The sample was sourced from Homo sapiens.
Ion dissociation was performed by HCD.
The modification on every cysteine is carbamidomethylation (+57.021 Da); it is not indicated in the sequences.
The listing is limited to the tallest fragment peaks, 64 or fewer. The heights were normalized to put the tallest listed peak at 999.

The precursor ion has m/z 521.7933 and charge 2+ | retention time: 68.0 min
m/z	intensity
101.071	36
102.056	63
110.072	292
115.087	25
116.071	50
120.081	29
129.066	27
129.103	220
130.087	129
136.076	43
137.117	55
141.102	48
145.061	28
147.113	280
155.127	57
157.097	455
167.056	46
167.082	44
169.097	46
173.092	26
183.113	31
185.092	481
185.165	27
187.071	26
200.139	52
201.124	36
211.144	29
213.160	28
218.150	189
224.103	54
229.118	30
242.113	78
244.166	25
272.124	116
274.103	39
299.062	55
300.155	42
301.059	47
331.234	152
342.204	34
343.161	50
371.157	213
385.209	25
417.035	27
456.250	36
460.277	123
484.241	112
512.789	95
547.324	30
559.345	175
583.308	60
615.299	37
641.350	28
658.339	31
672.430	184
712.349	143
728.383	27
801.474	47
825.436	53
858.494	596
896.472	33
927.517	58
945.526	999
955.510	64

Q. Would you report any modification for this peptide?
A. No modification to report.

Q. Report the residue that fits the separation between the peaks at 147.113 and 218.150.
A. For a gap of 71.037, the match is alanine (A), with residue mass 71.037.

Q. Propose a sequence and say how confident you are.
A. PSGEIVELAK
Conf.: very strong
Not ruled out: none close

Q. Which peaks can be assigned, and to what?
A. 102.056 (immonium E), 129.103 (y1-H2O), 130.087 (y1-NH3), 145.061 (int. SG), 147.113 (y1), 157.097 (a2), 167.082 (b2-H2O), 185.092 (b2), 185.165 (int. IV-CO), 187.071 (int. GE), 200.139 (y2-H2O), 201.124 (y2-NH3), 213.160 (int. IV), 218.150 (y2), 224.103 (b3-H2O), 229.118 (int. VE), 242.113 (b3), 274.103 (int. SGE), 300.155 (int. GEI), 331.234 (y3), 342.204 (int. EIV), 343.161 (a4), 371.157 (b4), 460.277 (y4), 484.241 (b5), 512.789 (precursor-H2O 2+), 559.345 (y5), 583.308 (b6), 672.430 (y6), 712.349 (b7), 801.474 (y7), 825.436 (b8), 858.494 (y8), 896.472 (b9), 927.517 (y9-H2O), 945.526 (y9)

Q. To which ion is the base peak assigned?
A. m/z 945.526 is due to y9, that is, the last 9 residues (SGEIVELAK), charge 1+.